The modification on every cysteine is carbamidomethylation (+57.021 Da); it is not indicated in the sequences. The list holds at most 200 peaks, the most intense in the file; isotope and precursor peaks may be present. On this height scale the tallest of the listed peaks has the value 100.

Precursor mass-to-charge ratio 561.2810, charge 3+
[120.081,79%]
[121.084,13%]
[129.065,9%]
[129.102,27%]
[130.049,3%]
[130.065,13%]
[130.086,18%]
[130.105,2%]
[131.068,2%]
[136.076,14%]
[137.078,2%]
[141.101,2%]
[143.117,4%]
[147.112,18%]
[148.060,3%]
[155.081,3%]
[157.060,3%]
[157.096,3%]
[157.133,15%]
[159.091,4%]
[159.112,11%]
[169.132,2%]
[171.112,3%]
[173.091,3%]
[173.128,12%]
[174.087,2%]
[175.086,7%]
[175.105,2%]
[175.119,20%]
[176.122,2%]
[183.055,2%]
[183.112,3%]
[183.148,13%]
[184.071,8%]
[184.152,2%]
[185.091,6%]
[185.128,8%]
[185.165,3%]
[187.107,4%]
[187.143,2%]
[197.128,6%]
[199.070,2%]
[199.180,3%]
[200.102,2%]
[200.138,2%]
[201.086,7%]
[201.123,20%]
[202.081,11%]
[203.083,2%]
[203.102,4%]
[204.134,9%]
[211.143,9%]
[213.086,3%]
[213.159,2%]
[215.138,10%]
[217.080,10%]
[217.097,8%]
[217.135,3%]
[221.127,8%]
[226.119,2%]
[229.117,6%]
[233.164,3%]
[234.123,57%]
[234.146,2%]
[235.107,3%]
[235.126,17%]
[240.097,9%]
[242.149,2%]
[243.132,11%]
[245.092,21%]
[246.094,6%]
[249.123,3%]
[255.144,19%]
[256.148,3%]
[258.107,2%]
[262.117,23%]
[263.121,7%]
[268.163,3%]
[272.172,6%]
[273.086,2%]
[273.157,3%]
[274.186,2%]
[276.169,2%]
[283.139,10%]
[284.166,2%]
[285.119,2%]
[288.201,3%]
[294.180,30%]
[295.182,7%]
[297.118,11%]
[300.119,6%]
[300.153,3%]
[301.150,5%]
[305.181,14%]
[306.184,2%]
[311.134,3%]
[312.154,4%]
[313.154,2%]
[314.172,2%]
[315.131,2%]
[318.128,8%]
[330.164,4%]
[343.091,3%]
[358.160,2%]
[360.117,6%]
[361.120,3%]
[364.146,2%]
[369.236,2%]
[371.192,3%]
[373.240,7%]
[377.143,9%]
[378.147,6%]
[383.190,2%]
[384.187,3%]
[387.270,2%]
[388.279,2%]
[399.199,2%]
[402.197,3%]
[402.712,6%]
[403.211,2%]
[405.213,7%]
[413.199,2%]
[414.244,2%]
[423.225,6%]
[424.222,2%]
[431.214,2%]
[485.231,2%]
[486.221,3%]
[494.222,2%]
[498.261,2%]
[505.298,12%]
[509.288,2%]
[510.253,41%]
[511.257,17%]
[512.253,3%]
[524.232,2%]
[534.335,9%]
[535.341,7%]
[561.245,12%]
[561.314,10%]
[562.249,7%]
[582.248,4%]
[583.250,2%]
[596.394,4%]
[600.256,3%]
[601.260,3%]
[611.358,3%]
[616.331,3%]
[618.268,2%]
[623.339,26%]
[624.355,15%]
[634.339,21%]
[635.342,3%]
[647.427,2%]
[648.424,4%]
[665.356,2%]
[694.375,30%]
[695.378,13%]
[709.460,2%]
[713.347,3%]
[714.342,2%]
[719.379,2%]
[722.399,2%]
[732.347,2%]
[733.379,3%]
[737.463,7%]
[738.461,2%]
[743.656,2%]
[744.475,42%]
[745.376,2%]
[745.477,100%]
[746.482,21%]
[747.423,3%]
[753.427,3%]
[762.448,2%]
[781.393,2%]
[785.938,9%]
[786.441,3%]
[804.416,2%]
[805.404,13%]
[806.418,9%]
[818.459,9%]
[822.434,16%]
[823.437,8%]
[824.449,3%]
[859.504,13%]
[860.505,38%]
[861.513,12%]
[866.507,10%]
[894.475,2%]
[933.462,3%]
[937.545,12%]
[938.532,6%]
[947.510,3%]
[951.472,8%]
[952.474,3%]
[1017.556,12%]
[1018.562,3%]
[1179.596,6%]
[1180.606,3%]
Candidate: GGSVTTDLEQAISEFK - 99%
Molecular formula: C72H116N18O28
Share of listed intensity explained: 32%
Cleavages seen: 13 of 15
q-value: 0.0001
Observed mass: 1680.821 Da
Stretches of unproven order: G1-S3
Fragment assignments:
m/z 147.112: y1+
m/z 294.180: y2+
m/z 423.225: y3+
m/z 510.253: y4+
m/z 623.339: y5+
m/z 694.375: y6+
m/z 822.434: y7+
m/z 951.472: y8+
m/z 1179.596: y10+
m/z 202.081: b3+
m/z 301.150: b4+
m/z 402.197: b5+
m/z 618.268: b7+
m/z 129.102: y1-H2O+
m/z 130.086: y1-NH3+
m/z 276.169: y2-H2O+
m/z 405.213: y3-H2O+
m/z 804.416: y7-H2O+
m/z 805.404: y7-NH3+
m/z 402.712: y7-H2O++
m/z 933.462: y8-H2O+
m/z 184.071: b3-H2O+
m/z 283.139: b4-H2O+
m/z 384.187: b5-H2O+
m/z 485.231: b6-H2O+
m/z 600.256: b7-H2O+
m/z 713.347: b8-H2O+
m/z 174.087: a3+
m/z 273.157: a4+
m/z 300.119: TTD-H2O internal
m/z 312.154: TDL-H2O internal
m/z 318.128: TTD internal
m/z 330.164: TDL internal
m/z 358.160: DLE internal
m/z 364.146: SEF internal
m/z 371.192: LEQ internal
m/z 431.214: TTDL internal
m/z 486.221: DLEQ internal
m/z 120.081: immonium F
m/z 121.084: immonium F isotope
m/z 203.083: b3+ isotope
m/z 295.182: y2+ isotope
m/z 313.154: TDL-H2O internal isotope
m/z 403.211: y7-H2O++ isotope
m/z 511.257: y4+ isotope
m/z 695.378: y6+ isotope
m/z 823.437: y7+ isotope
m/z 952.474: y8+ isotope
m/z 1180.606: y10+ isotope

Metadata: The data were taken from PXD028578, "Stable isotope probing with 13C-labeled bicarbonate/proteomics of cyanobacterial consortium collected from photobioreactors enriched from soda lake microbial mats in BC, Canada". Sample details: organism: cyanobacterial consortium (Candidatus Phormidium alkaliphilum with heterotrophic bacteria); material: cell pellet; treatment: 13C-bicarbonate (2% 13C); setting: stirred photobioreactor, 16:8 h light:dark. Digestion protease: trypsin. MS/MS on Q Exactive, fragmentation by HCD.